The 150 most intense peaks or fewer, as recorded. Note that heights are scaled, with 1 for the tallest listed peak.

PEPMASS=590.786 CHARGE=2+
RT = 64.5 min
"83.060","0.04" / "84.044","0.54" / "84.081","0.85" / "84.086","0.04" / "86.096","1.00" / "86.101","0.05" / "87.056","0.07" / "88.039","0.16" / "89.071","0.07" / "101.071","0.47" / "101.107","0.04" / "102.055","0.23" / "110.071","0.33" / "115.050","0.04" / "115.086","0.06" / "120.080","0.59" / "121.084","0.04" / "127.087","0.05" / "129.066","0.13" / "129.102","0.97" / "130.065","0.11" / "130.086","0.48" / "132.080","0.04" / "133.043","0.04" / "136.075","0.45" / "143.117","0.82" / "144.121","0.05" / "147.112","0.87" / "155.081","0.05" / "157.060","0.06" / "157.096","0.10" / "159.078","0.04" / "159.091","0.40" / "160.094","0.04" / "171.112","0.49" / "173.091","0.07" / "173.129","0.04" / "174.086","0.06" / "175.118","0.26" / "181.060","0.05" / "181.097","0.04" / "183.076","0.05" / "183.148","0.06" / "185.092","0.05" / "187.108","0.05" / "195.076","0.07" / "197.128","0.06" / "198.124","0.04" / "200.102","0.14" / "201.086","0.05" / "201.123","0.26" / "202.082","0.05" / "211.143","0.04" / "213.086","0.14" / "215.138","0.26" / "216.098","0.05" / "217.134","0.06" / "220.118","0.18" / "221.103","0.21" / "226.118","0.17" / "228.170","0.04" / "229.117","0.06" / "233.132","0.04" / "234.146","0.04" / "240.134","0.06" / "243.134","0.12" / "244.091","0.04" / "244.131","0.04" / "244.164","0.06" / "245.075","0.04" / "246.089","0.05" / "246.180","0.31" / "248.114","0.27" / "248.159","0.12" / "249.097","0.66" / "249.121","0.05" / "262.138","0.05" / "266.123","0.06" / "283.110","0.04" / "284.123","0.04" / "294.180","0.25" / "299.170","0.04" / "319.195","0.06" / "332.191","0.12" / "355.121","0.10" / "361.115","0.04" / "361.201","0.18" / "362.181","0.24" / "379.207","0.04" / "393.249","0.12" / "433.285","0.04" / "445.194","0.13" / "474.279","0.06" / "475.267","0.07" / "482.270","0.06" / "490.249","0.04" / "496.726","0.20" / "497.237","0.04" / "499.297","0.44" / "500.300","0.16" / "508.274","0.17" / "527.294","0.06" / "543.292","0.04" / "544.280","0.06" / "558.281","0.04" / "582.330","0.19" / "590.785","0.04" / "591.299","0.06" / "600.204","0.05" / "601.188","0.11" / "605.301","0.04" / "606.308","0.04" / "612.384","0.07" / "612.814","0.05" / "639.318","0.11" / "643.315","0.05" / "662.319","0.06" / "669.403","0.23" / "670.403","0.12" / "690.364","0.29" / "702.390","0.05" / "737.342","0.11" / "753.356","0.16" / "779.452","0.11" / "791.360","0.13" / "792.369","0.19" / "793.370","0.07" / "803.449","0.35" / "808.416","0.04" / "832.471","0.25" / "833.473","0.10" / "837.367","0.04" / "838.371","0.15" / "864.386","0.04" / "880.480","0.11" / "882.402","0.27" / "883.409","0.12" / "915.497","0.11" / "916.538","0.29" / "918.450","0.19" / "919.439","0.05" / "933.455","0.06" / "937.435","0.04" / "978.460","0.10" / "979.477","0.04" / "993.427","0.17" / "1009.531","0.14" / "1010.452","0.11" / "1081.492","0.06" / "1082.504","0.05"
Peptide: VAQENMDVFK
Estimated confidence: firm, 99%
Other possibilities: none
Elemental formula: C51H81N13O17S
Calculated monoisotopic mass: 1179.5594 Da
Share of listed intensity explained: 38%
Precursor neutral mass: 1179.557 Da
Identified fragments:
E-18 immonium	84.04
K-17 immonium	84.08
N immonium	87.06
D immonium	88.04
Q immonium	101.07
K immonium	101.11
E immonium	102.06
F immonium	120.08
F immonium M+1	121.08
y1-18	129.10
y1-17	130.09
a2	143.12
a2 M+1	144.12
y1	147.11
b2	171.11
y2	294.18
b3	299.17
int(NMD)	361.12
y3	393.25
y8-18^2	496.73
y4	508.27
p^2	590.79
y5	639.32
y6	753.36
y7-18	864.39
y7	882.40
y7 M+1	883.41
y8-17	993.43
y8	1010.45
y9	1081.49
y9 M+1	1082.50

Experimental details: The sample originates from Mytilus edulis. Sample conditions: material: digestive gland mitochondria; extract: phosphoprotein enrichment; treatment: normoxic control. Enzyme: trypsin. The measurements were made on Q Exactive.